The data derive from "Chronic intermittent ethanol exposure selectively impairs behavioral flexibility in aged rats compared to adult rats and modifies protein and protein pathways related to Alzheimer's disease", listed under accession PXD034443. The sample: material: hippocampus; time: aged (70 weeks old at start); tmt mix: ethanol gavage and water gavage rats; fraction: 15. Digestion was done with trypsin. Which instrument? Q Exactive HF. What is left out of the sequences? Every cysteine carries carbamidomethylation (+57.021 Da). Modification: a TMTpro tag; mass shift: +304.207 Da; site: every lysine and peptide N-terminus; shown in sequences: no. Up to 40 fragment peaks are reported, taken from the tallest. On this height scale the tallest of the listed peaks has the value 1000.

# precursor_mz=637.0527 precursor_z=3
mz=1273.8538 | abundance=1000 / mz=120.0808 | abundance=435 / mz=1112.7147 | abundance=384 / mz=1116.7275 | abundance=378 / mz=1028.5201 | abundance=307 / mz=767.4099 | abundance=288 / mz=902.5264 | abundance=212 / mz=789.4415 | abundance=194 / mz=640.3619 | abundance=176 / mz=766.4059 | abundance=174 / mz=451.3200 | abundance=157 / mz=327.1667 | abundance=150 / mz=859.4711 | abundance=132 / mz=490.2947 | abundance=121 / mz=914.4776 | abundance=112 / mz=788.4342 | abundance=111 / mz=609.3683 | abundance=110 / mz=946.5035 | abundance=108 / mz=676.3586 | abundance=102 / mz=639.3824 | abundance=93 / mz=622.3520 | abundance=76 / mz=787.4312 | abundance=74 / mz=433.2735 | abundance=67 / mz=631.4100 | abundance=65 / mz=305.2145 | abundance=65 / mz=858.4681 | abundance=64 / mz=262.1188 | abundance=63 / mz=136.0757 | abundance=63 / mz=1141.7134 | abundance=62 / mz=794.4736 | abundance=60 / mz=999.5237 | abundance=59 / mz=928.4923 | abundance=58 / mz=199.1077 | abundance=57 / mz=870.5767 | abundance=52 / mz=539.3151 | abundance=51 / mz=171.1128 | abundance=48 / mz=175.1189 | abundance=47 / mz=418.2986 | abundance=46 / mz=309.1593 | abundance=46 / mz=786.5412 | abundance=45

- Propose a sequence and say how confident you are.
  QQDLLIAALGMK (prob. 0.99)

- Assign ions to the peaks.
  305.21: intact tag
433.27: b1
451.32: y1
622.35: y3-NH3
639.38: y3
676.36: b3
789.44: b4
902.53: b5